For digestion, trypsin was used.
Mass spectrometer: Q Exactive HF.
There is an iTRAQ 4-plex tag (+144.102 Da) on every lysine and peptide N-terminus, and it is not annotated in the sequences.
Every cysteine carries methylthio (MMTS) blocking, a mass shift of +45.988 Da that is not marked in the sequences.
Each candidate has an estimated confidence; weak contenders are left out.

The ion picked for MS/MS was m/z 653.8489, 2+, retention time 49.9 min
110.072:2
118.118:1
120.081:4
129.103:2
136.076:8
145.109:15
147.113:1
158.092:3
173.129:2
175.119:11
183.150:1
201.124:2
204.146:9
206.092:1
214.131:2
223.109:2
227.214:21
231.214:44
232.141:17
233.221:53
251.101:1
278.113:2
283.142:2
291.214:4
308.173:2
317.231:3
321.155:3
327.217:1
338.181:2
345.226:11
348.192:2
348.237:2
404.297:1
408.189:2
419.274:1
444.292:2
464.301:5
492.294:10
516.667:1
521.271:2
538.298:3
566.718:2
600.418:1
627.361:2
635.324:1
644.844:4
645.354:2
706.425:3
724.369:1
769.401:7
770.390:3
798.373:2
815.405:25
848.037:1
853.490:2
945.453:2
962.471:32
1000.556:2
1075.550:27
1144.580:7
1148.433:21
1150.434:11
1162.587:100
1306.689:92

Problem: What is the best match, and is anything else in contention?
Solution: SLFYNLSYR 99%

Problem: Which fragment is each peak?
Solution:
immonium F: 120.081
immonium Y: 136.076
cleaved tag: 145.109
y1-17: 158.092
y1: 175.119
a1: 204.146
b1: 232.141
a2: 317.231
y2-17: 321.155
b2-18: 327.217
y2: 338.181
b2: 345.226
y3-17: 408.189
a3: 464.301
b3: 492.294
y4-17: 521.271
y4: 538.298
precursor-18(2+): 644.844
b5: 769.401
y6-17: 798.373
y6: 815.405
y7-17: 945.453
y7: 962.471
y8: 1075.550
precursor: 1306.689
Another precursor seems to contribute: YFFSSLAGK [z=2] - y1 291.214, y2 348.237, y3 419.274, y6 706.425, y7 853.490, y8 1000.556